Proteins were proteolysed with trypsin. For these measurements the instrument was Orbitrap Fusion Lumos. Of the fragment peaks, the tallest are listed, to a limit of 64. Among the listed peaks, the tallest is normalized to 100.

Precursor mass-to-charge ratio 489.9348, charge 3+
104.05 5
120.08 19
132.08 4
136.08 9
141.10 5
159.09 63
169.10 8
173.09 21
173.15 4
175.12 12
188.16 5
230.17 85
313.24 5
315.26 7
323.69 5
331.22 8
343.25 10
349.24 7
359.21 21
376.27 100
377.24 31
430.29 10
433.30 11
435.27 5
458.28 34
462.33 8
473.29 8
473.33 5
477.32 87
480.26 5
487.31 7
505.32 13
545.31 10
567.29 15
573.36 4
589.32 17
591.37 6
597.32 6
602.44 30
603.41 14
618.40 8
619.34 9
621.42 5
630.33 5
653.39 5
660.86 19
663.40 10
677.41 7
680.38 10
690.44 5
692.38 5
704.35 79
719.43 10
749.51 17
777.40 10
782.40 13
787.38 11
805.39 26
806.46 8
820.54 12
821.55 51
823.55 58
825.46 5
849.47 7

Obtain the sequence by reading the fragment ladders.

Precursor (3+) at m/z 489.9348: neutral mass 1466.783 Da.

Series: y; read from: C-terminus; start: water plus a proton (19.018):
y1 376.27: +357.25 = K(+229.16)
y2 477.32: +101.05 = T
y3 663.40: +186.08 = W
From the final y ion to the full peptide (MH+): 804.39 = an unresolved gap

b ladder, starting at 1.007 for a proton, read from the N-terminus:
b1 359.21: +358.20 = E with the terminal +229.16
b2 458.28: +99.07 = V
b3 589.32: +131.04 = M
b4 704.35: +115.03 = D
b5 805.39: +101.04 = T
Beyond the last b ion, up to the whole peptide (MH+, less water): 644.39 = an unresolved gap

The peptide assignment is (tmt)-EVMDTWTK(tmt), for which the calculated mass is 1466.784 Da.

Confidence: high, 99%
Labelled peaks:
| m/z | ion |
|---|---|
| 376.27 | y1 |
| 477.32 | y2 |
| 230.17 | tag ion |
| 704.35 | b4 |
| 159.09 | imm W |
| 458.28 | b2 |
| 805.39 | b5 |
| 359.21 | b1 |
| 589.32 | b3 |
| 787.38 | b5-H2O |
| 777.40 | a5 |
| 663.40 | y3 |
| 430.29 | a2 |
| 331.22 | a1 |
| 104.05 | imm M |
| 323.69 | y3-NH3²⁺ |